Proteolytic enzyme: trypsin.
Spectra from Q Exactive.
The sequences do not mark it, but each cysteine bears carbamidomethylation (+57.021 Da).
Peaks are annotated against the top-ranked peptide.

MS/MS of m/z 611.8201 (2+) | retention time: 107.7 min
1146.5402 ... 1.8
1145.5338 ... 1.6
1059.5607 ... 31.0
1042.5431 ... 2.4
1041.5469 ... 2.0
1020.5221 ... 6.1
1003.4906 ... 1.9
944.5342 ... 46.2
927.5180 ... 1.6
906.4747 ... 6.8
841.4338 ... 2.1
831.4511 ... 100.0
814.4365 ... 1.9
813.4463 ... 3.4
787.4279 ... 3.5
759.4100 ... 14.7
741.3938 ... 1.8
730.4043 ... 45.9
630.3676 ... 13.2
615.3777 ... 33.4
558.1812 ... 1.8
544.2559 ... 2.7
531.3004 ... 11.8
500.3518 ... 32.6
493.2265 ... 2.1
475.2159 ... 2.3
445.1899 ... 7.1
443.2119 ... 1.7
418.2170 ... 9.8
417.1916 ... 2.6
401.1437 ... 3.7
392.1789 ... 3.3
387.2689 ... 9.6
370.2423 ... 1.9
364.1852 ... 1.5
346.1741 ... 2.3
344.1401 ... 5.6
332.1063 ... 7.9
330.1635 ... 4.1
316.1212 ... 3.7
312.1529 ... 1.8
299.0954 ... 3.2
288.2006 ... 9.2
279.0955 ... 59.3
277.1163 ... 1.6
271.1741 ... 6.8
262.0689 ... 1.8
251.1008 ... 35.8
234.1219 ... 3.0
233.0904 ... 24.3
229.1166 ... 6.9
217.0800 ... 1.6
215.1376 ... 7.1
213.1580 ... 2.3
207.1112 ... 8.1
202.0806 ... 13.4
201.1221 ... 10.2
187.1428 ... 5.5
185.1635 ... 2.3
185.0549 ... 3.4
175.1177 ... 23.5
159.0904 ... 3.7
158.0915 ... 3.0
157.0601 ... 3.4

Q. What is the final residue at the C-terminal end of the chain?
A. R, arginine.

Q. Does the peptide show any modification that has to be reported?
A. No, nothing to report.

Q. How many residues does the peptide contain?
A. A total of 10 residues.

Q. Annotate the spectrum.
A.
m/z 175.1177: y1
m/z 288.2006: y2
m/z 387.2689: y3
m/z 500.3518: y4
m/z 615.3777: y5
m/z 730.4043: y6
m/z 831.4511: y7
m/z 944.5342: y8
m/z 1059.5607: y9
m/z 279.0955: b2
m/z 392.1789: b3
m/z 493.2265: b4
m/z 158.0915: y1-NH3
m/z 271.1741: y2-NH3
m/z 370.2423: y3-NH3
m/z 813.4463: y7-H2O
m/z 1041.5469: y9-H2O
m/z 1042.5431: y9-NH3
m/z 475.2159: b4-H2O
m/z 251.1008: a2
m/z 364.1852: a3
m/z 185.1635: int LV-CO
m/z 187.1428: int IT-CO
m/z 201.1221: int DI-CO
m/z 213.1580: int LV
m/z 215.1376: int IT
m/z 217.0800: int TD
m/z 229.1166: int DI
m/z 312.1529: int DIT-H2O
m/z 330.1635: int DIT
m/z 332.1063: int TDD
m/z 344.1401: int DDL
m/z 443.2119: int DDLV
m/z 445.1899: int DITD

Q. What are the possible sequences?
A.
#1 YDITDDLVLR (prob. 99%)

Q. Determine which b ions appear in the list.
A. b2, b3 and b4.

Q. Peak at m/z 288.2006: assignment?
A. The peak at m/z 288.2006 belongs to y2, i.e. the last 2 residues (LR), charge 1+.

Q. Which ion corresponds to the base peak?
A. m/z 831.4511: y7, the last 7 residues (TDDLVLR), charge 1+.

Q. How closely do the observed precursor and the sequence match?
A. Calculated m/z: 611.8193; error: +1.2 ppm.